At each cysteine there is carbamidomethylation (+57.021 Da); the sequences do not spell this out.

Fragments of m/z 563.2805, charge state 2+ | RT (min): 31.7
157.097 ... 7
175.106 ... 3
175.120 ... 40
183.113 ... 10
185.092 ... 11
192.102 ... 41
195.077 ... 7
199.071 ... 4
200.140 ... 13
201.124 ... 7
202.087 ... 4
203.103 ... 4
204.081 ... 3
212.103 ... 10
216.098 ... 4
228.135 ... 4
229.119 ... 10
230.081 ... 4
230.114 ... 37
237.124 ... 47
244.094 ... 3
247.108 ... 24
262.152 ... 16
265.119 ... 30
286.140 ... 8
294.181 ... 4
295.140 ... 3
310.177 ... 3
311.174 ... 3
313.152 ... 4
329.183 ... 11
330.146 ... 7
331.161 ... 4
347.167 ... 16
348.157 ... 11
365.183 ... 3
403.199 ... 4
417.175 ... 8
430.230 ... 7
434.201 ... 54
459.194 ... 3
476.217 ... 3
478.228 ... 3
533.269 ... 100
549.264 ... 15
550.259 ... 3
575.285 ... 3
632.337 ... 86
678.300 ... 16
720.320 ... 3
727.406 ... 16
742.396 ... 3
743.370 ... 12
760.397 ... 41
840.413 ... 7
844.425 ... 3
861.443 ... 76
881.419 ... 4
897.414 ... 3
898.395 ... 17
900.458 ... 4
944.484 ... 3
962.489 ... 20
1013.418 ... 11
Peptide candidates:
* YTTQVVSGDR (confidence 0.99)
Molecular formula: C47H76N14O18
Calculated mass: 1124.5462 Da
Error: +0.2 ppm
Share of listed intensity explained: 72%
Bonds covered: 8 of 9
Observed mass: 1124.546 Da
Residues whose order the peaks leave open: G8-D9
Peak annotations: int. TT-CO at 175.106 | y1 at 175.120 | int. TT-H2O at 185.092 | int. QV-CO at 200.140 | int. TT at 203.103 | int. TQ-H2O at 212.103 | int. QV at 228.135 | int. TQ at 230.114 | a2 at 237.124 | b2-H2O at 247.108 | b2 at 265.119 | int. TQV-H2O at 311.174 | int. TTQ-H2O at 313.152 | int. TQV at 329.183 | int. TTQ at 331.161 | y3 at 347.167 | b3-H2O at 348.157 | y4-NH3 at 417.175 | int. TTQV at 430.230 | y4 at 434.201 | b4-H2O at 476.217 | y5 at 533.269 | b5-H2O at 575.285 | y6 at 632.337 | y7-NH3 at 743.370 | y7 at 760.397 | y8-NH3 at 844.425 | y8 at 861.443 | y9-H2O at 944.484 | y9 at 962.489

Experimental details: Cleaved with trypsin. Spectrometer: Q Exactive.